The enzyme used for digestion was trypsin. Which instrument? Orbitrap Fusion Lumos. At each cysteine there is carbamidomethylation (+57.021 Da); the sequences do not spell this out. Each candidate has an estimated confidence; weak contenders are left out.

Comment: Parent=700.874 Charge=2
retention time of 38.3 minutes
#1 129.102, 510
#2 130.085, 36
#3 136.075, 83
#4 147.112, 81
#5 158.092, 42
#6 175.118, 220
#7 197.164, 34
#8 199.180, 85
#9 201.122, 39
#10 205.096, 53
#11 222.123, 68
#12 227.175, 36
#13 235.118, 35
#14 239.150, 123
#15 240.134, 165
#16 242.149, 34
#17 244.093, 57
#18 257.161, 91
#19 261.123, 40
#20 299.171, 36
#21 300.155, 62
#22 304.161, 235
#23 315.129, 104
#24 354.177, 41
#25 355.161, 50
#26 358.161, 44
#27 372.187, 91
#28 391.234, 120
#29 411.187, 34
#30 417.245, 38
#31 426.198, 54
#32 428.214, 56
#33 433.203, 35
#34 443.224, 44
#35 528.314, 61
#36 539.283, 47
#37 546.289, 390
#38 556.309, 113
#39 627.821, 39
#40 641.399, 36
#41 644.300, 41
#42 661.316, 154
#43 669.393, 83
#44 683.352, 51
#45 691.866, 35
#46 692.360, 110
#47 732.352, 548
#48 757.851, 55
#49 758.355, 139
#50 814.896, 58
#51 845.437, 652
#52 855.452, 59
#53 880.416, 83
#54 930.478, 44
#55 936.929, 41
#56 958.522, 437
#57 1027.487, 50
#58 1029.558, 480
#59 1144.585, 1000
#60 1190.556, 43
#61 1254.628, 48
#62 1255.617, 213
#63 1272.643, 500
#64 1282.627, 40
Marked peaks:
* 1144.585 = y10
* 845.437 = y7
* 732.352 = y6
* 1272.643 = y11
* 1029.558 = y9
* 958.522 = y8
* 546.289 = y4
* 304.161 = y2
* 175.118 = y1
* 1255.617 = y11-NH3
* 240.134 = b2-NH3
* 661.316 = y5
* 239.150 = b2-H2O
* 556.309 = b5
* 692.360 = p-NH3²⁺
* 315.129 = internal QDA
* 257.161 = b2
* 372.187 = b3
* 199.180 = internal LI-CO
* 669.393 = b6
* 300.155 = internal DAL
* 528.314 = a5
* 855.452 = b8
* 244.093 = internal QD
* 428.214 = internal QDAL
* 426.198 = b4-NH3
* 355.161 = b3-NH3
* 1254.628 = y11-H2O
* 539.283 = b5-NH3
* 443.224 = b4
* 358.161 = internal DLE
* 158.092 = y1-NH3
* 354.177 = b3-H2O
* 627.821 = y11-H2O²⁺
* 227.175 = internal LI
* 641.399 = a6
* 691.866 = p-H2O²⁺
* 433.203 = y3
Top hit: KQDALIADLEER
Match confidence: 99%
Competing matches: none
Mods: none
Chemical formula: C59H101N17O22
Neutral mass: 1399.733 Da